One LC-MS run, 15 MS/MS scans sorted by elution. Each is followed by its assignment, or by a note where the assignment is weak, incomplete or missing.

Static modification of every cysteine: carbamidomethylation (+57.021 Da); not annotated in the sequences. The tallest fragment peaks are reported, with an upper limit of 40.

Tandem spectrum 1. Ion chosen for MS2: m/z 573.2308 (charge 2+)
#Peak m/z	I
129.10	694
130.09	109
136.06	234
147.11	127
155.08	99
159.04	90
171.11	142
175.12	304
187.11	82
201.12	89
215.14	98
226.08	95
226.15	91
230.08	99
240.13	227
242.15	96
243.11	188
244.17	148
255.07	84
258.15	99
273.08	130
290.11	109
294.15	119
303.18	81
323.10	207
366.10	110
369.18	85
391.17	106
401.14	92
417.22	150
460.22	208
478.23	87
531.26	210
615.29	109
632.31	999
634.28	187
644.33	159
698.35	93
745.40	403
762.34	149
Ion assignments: y1 +K = 147.11; y2 +M[Oxidation] = 294.15; y4 +PS = 478.23; y1-H2O = 129.10; y1-NH3 = 130.09; y4-H2O = 460.22; y6-H3PO4 = 634.28; y8-H3PO4 = 762.34; a3 = 258.15
ID: GDLGASS[Phospho]PSM[Oxidation]K
Reliability: 65%
Next best: GDLGAS[Phospho]SPSM[Oxidation]K (30%)

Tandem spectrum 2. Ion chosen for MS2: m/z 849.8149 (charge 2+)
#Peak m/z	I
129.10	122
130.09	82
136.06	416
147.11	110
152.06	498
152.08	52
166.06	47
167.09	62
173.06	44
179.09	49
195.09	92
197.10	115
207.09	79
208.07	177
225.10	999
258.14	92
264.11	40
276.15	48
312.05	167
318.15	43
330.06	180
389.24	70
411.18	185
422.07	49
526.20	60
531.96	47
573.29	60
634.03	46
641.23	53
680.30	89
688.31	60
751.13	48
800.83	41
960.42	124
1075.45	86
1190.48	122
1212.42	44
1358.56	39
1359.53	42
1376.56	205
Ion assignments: y1 +K = 147.11; y2 +E = 276.15; y3 +L = 389.24; b2 +SH = 225.10; b3 +W = 411.18; b4 +D = 526.20; b5 +D = 641.23; y1-H2O = 129.10; y1-NH3 = 130.09; y2-H2O = 258.14; y5-H3PO4 = 573.29; y6-H3PO4 = 688.31; y9-H3PO4 = 960.42; y10-H3PO4 = 1075.45; y11-H3PO4 = 1190.48; y12-H3PO4 = 1376.56; b2-H2O = 207.09; b11-H3PO4 = 1212.42; a2 = 197.10; precursor-H3PO4²⁺ = 800.83; DG internal = 173.06
ID: SHWDDGTNDS[Phospho]DLEK
Reliability: 98%

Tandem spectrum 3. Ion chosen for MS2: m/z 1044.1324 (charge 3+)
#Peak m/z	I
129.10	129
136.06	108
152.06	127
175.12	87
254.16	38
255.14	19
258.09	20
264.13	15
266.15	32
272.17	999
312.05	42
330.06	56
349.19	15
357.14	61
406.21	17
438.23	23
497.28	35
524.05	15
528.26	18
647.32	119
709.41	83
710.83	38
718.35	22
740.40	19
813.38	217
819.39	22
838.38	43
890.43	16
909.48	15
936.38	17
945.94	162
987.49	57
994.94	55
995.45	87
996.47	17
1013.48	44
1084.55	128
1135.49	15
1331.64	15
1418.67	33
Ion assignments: y1 +R = 175.12; y2 +P = 272.17; y5 +PYD = 647.32; y6 +A = 718.35; y7 +T = 819.39; y8 +A = 890.43; y9 +P = 987.49; y10 +P = 1084.55; b5 = 528.26; b10 = 1013.48; y2-H2O = 254.16; y2-NH3 = 255.14; b8-NH3 = 838.38; b10-H2O = 995.45; b14-H2O = 1331.64; b15-H2O = 1418.67; PC internal = 258.09; PPA internal = 266.15; PSGD internal = 357.14; PPATA internal = 438.23
ID: AAKPCPTEASPPAASPSGDSS[Phospho]PPATAPYDPR
Reliability: 35%
Next best: AAKPCPTEASPPAAS[Phospho]PSGDSSPPATAPYDPR (30%); AAKPCPTEASPPAASPSGDS[Phospho]SPPATAPYDPR (10%); AAKPCPTEAS[Phospho]PPAASPSGDSSPPATAPYDPR (5%)

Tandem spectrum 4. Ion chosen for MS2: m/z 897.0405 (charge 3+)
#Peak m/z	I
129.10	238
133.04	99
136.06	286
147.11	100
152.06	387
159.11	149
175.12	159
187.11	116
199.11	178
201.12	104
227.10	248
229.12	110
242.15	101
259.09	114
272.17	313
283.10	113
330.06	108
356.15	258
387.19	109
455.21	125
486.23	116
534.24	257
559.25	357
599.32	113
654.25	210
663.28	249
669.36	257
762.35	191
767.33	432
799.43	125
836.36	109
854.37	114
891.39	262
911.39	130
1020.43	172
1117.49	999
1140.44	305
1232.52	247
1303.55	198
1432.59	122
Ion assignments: y1 +K = 147.11; y4 +EEE = 534.24; y5 +E = 663.28; y6 +V = 762.35; y7 +E = 891.39; y8 +E = 1020.43; y9 +P = 1117.49; y9²⁺ = 559.25; y10 +D = 1232.52; y11 +A = 1303.55; y12 +E = 1432.59; b6 = 654.25; b7 +L = 767.33; b8 +S = 854.37; b9 +G = 911.39; y1-H2O = 129.10; y3-H2O = 387.19; b5-H2O²⁺ = 283.10; b7-H3PO4 = 669.36; b8-H2O = 836.36; b11-H2O = 1140.44; SV-CO internal = 159.11; SV internal = 187.11; PE-CO internal = 199.11; LS internal = 201.12; PE internal = 227.10; VE internal = 229.12; EE internal = 259.09; PEE internal = 356.15; PEEV internal = 455.21; imm(C(cam)) = 133.04
ID: KGS[Phospho]TEALSGCSVEADPEEVEEEEK
Reliability: 70%
Next best: KGST[Phospho]EALSGCSVEADPEEVEEEEK (30%)

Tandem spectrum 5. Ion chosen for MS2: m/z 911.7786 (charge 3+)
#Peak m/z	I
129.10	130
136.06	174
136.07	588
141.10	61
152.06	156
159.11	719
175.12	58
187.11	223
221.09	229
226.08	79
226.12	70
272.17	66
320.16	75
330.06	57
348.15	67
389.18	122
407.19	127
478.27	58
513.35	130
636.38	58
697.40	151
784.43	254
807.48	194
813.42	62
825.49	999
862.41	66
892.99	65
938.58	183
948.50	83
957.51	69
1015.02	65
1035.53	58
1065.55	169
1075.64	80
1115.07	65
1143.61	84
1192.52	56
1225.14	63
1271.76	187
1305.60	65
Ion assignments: y4 = 513.35; y7 +PSQ = 825.49; y8 +I = 938.58; y9 +H = 1075.64; y11 +PV = 1271.76; y11²⁺ = 636.38; b2 +SV = 187.11; b4 +YG = 407.19; y1-H2O = 129.10; y7-H2O = 807.48; y16-H3PO4²⁺ = 892.99; y17-H3PO4²⁺ = 957.51; y18-H3PO4²⁺ = 1015.02; y19-H3PO4²⁺ = 1065.55; y22-H3PO4²⁺ = 1225.14; b4-H2O = 389.18; a2 = 159.11; YG internal = 221.09; QP internal = 226.12; VYG internal = 320.16; imm(Y) = 136.07
ID: SVYGVTDETQSQS[Phospho]PVHIPSQPIRK
Reliability: 75%
Next best: SVYGVTDETQS[Phospho]QSPVHIPSQPIRK (15%); SVYGVTDET[Phospho]QSQSPVHIPSQPIRK (5%)

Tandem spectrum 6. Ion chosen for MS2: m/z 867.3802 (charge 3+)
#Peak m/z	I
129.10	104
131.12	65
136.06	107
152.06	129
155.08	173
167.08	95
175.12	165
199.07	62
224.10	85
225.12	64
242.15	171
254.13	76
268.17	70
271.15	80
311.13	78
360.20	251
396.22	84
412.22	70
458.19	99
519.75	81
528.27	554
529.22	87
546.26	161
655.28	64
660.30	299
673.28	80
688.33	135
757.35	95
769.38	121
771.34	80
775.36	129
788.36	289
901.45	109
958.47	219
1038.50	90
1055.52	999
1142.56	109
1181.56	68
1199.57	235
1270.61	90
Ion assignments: y1 +R = 175.12; y3 +GQ = 360.20; y5 +GE = 546.26; y6 +N = 660.30; y7 +Q = 788.36; y8 +L = 901.45; y9 +G = 958.47; y10 +P = 1055.52; y10²⁺ = 528.27; y11 +S = 1142.56; y12 +G = 1199.57; y13 +A = 1270.61; b2 +LQ = 242.15; y7-NH3 = 771.34; y10-NH3 = 1038.50; y10-NH3²⁺ = 519.75; y12-H2O = 1181.56; b2-NH3 = 225.12; b4-H2O = 412.22; b6-H2O = 688.33; b7-H3PO4 = 775.36; PG internal = 155.08; PGL internal = 268.17; PGLQ internal = 396.22; PSGSE internal = 458.19
ID: LQSTEFS[Phospho]PSGSEAGSPGLQNGEGQR
Reliability: 40%
Next best: LQS[Phospho]TEFSPSGSEAGSPGLQNGEGQR (35%); LQST[Phospho]EFSPSGSEAGSPGLQNGEGQR (10%); LQSTEFSPS[Phospho]GSEAGSPGLQNGEGQR (5%)

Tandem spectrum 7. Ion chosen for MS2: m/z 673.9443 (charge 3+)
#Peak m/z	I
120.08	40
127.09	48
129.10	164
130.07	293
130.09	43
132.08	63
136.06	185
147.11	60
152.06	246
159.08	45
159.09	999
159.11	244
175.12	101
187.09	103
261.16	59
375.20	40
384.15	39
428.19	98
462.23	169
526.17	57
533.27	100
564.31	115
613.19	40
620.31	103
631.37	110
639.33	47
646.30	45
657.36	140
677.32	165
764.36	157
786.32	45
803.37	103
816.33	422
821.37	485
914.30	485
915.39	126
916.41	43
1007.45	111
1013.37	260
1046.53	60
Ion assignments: y1 +K = 147.11; y2 +N = 261.16; y3 +N = 375.20; y4 +S = 462.23; y5 +A = 533.27; y7 +GS = 677.32; y8 +S = 764.36; y9 +G = 821.37; y10 +W = 1007.45; b4 = 526.17; b5 +S = 613.19; b7 +WD = 914.30; b8 +V = 1013.37; y1-H2O = 129.10; y1-NH3 = 130.09; y9-H2O = 803.37; b4-H3PO4 = 428.19; b7-H3PO4 = 816.33; b8-H3PO4 = 915.39; imm(W) = 159.09
ID: RS[Phospho]SDSWDVWGSGSASNNK
Reliability: 55%
Next best: RSS[Phospho]DSWDVWGSGSASNNK (40%)

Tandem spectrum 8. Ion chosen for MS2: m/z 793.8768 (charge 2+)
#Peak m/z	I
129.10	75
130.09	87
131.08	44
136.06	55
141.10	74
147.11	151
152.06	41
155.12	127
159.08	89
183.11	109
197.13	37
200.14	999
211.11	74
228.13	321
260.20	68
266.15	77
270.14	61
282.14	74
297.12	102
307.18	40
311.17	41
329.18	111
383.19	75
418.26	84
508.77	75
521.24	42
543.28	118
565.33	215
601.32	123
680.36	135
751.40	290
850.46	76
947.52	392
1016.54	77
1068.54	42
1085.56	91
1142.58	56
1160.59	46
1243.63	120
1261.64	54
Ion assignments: y1 +K = 147.11; y2 +I = 260.20; y4 +SA = 418.26; y5 +F = 565.33; y6 +D = 680.36; y7 +A = 751.40; y8 +V = 850.46; y9 +P = 947.52; b2 +NI = 228.13; b3 +T = 329.18; y1-H2O = 129.10; y1-NH3 = 130.09; y10-H3PO4 = 1016.54; y10-H3PO4²⁺ = 508.77; y12-H3PO4 = 1160.59; y13-H3PO4 = 1261.64; b2-NH3 = 211.11; b3-H2O = 311.17; a2 = 200.14; TG-CO internal = 131.08; TG internal = 159.08; PV internal = 197.13; PVAD internal = 383.19
ID: NITGSS[Phospho]PVADFSAIK
Reliability: 98%

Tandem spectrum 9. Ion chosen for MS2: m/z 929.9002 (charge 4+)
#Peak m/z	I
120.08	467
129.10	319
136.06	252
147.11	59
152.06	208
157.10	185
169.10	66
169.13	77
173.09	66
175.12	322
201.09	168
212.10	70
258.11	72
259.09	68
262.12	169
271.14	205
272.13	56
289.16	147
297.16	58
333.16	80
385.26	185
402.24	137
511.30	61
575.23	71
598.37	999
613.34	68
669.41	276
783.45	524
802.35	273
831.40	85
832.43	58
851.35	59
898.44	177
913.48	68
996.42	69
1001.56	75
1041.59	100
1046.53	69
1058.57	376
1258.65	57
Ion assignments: y1 +R = 175.12; y2 +N = 289.16; y3 +I = 402.24; y5 +PV = 598.37; y6 +A = 669.41; y7 +N = 783.45; y9 +AF = 1001.56; y10 +G = 1058.57; y12 +EA = 1258.65; b2 +GV = 157.10; b3 +N = 271.14; y8-NH3 = 913.48; a2 = 129.10; AP internal = 169.10; AE-CO internal = 173.09; AE internal = 201.09; EAG internal = 258.11; EE internal = 259.09; NF internal = 262.12; EAA internal = 272.13; NFA internal = 333.16; imm(F) = 120.08
ID: GVNFAEEPMRS[Phospho]DSENGEEEEAAEAGAFNAPVINR
Reliability: 45%
Next best: GVNFAEEPMRSDS[Phospho]ENGEEEEAAEAGAFNAPVINR (45%)

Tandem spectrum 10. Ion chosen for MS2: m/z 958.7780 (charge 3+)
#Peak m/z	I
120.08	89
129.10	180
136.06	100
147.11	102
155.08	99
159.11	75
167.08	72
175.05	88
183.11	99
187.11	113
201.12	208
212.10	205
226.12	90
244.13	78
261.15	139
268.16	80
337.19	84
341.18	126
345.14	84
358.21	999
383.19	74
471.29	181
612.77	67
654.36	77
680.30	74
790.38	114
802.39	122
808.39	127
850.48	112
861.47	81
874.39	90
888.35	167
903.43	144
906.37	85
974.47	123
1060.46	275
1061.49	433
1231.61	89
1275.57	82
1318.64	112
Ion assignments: y1 +K = 147.11; y2 +N = 261.15; y3 +P = 358.21; y4 +I = 471.29; y7 +SED = 802.39; y8 +T = 903.43; y9 +A = 974.47; y12 +GIS = 1231.61; y13 +S = 1318.64; y1-H2O = 129.10; y2-NH3 = 244.13; y3-NH3 = 341.18; y21-NH3²⁺ = 1061.49; b8-H3PO4 = 906.37; b13-H3PO4²⁺ = 680.30; a2 = 201.12; PG internal = 155.08; VS-CO internal = 159.11; VS internal = 187.11; PN internal = 212.10; PGL internal = 268.16
ID: EVSS[Phospho]RPST[Phospho]PGLSVVSGISATSEDIPNK
Reliability: 15%
Next best: EVSSRPS[Phospho]T[Phospho]PGLSVVSGISATSEDIPNK (15%); EVS[Phospho]SRPST[Phospho]PGLSVVSGISATSEDIPNK (15%); EVSS[Phospho]RPS[Phospho]TPGLSVVSGISATSEDIPNK (10%)

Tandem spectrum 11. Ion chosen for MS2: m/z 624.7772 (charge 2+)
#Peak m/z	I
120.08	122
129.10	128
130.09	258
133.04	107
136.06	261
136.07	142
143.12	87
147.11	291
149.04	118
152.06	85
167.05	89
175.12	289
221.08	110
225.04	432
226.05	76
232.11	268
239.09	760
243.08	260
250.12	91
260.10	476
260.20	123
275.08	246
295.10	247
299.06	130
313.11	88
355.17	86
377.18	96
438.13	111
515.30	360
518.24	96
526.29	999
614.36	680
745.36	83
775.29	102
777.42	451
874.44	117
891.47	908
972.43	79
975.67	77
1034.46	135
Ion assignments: y1 +K = 147.11; y2 +I = 260.20; b2 +VC = 260.10; y1-H2O = 129.10; y1-NH3 = 130.09; y4-H3PO4 = 515.30; y5-H3PO4 = 614.36; y6-H3PO4 = 777.42; y7-H3PO4 = 891.47; y7-NH3 = 972.43; a2 = 232.11; CN internal = 275.08; NYV internal = 377.18; imm(C(cam)) = 133.04; imm(Y) = 136.07
ID: VCNYVS[Phospho]WIK
Reliability: 95%

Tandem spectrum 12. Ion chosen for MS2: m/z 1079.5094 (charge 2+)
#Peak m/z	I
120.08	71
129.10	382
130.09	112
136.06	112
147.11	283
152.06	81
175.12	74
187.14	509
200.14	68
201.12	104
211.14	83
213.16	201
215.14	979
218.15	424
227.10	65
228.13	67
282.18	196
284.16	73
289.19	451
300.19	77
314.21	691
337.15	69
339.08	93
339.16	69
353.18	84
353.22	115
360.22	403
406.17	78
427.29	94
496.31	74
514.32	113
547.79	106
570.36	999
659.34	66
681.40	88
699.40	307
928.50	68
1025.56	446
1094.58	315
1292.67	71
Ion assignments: y1 +K = 147.11; y2 +A = 218.15; y3 +A = 289.19; y4 +A = 360.22; y6 +PL = 570.36; y7 +E = 699.40; y9 +TQ = 928.50; y10 +P = 1025.56; b2 +TL = 215.14; b3 +V = 314.21; b4 +L = 427.29; b5 +S = 514.32; y1-H2O = 129.10; y1-NH3 = 130.09; y2-H2O = 200.14; y2-NH3 = 201.12; y7-H2O = 681.40; y11-H3PO4 = 1094.58; y11-H3PO4²⁺ = 547.79; y13-H3PO4 = 1292.67; b5-H2O = 496.31; a2 = 187.14; PL internal = 211.14; LV internal = 213.16; EP internal = 227.10; PLA internal = 282.18; VLS internal = 300.19; PLAA internal = 353.22
ID: TLVLSSS[Phospho]PTS[Phospho]PTQEPLAAAK
Reliability: 80%
Next best: TLVLSS[Phospho]SPTS[Phospho]PTQEPLAAAK (15%)

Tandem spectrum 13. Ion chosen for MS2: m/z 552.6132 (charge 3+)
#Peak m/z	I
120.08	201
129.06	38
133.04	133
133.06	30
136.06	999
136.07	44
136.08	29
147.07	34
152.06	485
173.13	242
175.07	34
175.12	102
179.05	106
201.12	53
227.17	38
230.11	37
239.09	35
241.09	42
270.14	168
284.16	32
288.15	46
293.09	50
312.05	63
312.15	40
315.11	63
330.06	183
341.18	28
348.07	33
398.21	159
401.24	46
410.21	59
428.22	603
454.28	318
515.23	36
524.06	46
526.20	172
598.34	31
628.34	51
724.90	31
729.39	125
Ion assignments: y1 +R = 175.12; y4 +PS[Phospho]S = 526.20; b2 +SS = 175.07; b3 +L = 288.15; b4 +L = 401.24; y4-H3PO4 = 428.22; y6-H3PO4 = 628.34; y7-H3PO4 = 729.39; b3-H2O = 270.14; a2 = 147.07
ID: SSLLLDTVTSIPS[Phospho]SR
Reliability: 55%
Next best: SSLLLDTVTSIPSS[Phospho]R (45%)

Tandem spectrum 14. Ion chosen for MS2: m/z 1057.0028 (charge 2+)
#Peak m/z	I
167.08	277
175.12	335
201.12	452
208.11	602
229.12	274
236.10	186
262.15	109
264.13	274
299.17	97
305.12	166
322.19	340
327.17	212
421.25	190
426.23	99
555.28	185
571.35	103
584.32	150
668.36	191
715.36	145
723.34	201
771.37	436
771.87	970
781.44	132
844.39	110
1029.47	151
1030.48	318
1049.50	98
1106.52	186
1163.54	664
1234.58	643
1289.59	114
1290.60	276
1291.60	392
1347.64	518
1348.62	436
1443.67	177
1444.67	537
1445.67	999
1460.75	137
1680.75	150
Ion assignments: y1 +R = 175.12; y2 +S = 262.15; y5 +PVL = 571.35; y10 = 1049.50; y11 +G = 1106.52; y12 +G = 1163.54; y13 +A = 1234.58; y15 +LL = 1460.75; b4-H3PO4 = 327.17; b5-H3PO4 = 426.23; b6-H3PO4 = 555.28; b7-H3PO4 = 668.36; b8-H3PO4 = 781.44; b16-H3PO4 = 1444.67; LAGG internal = 299.17
ID: S[Phospho]GSIVELLAGGGSSCSPVLSR
Reliability: 80%
Next best: SGS[Phospho]IVELLAGGGSSCSPVLSR (20%)

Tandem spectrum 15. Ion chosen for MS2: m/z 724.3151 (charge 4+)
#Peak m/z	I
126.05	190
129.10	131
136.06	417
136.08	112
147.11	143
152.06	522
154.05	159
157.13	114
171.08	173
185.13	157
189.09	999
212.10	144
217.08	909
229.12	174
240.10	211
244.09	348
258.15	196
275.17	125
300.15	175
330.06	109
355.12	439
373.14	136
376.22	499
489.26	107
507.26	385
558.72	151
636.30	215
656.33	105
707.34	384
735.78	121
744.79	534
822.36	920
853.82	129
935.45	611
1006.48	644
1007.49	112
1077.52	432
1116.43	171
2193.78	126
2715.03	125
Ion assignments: y1 +K = 147.11; y2 +Q = 275.17; y3 +T = 376.22; y4 +M = 507.26; y5 +E = 636.30; y6 +A = 707.34; y7 +D = 822.36; y8 +L = 935.45; y9 +A = 1006.48; y10 +A = 1077.52; b2 +SE = 217.08; y1-H2O = 129.10; y2-NH3 = 258.15; a2 = 189.09; AI-CO internal = 157.13; AI internal = 185.13; DL internal = 229.12; QD internal = 244.09; DLA internal = 300.15
ID: SEPSS[Phospho]PDHGSSAIEQDLAALDAEMTQK
Reliability: 50%
Next best: SEPSSPDHGSS[Phospho]AIEQDLAALDAEMTQK (15%); SEPSSPDHGS[Phospho]SAIEQDLAALDAEMTQK (15%); SEPS[Phospho]SPDHGSSAIEQDLAALDAEMTQK (10%)

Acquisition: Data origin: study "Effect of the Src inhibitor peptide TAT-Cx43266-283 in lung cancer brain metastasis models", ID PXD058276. This one is from Mus musculus. Experimental condition: extract: phosphopeptides (titanium dioxide enrichment). The peptides result from digestion with trypsin. Instrument used: Q Exactive.